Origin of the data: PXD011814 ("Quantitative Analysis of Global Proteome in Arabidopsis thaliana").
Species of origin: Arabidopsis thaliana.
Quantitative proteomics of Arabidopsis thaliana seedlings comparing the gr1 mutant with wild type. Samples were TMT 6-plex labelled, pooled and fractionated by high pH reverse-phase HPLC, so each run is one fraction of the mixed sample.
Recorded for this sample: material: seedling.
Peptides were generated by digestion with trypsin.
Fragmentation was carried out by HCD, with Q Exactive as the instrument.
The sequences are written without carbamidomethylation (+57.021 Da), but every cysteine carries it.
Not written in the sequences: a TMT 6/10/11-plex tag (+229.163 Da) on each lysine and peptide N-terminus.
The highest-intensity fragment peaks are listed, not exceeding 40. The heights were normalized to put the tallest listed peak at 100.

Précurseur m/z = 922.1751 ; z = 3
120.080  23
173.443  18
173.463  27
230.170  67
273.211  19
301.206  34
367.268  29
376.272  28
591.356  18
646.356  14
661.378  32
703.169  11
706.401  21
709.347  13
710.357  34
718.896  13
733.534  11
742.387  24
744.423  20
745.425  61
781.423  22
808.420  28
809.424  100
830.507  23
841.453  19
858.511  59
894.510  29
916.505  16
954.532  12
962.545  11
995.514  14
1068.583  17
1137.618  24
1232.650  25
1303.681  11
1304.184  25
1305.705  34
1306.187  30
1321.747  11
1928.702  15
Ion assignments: 376.27 [y1+] | 733.53 [y2+] | 367.27 [y2++] | 1137.62 [y5+] | 1321.75 [y7+] | 661.38 [y7++] | 718.90 [y8++] | 962.55 [y12++] | 1232.65 [y17++] | 301.21 [b1+] | 742.39 [b5+] | 841.45 [b6+] | 954.53 [b7+] | 1068.58 [b8+] | 273.21 [a1+] | 916.51 [parent-NH3+++] | 120.08 [F immonium] | 230.17 [tag ion]
Candidates:
  APSQEVLNFLDALCEDKK | very strong, 99%
Molecular formula: C114[13C]12H205N26[15N]3O37S
Calculated monoisotopic mass: 2763.5086 Da
Error: -1.8 ppm
Share of listed intensity explained: 40%
Protein: Probable alpha,alpha-trehalose-phosphate synthase [UDP-forming] 7 (TPS7, Q9LMI0)
Location: 605-622
Species: Arabidopsis thaliana
Residues whose order the peaks leave open: P2-E5, F9-L10, A12-L13, C14-D16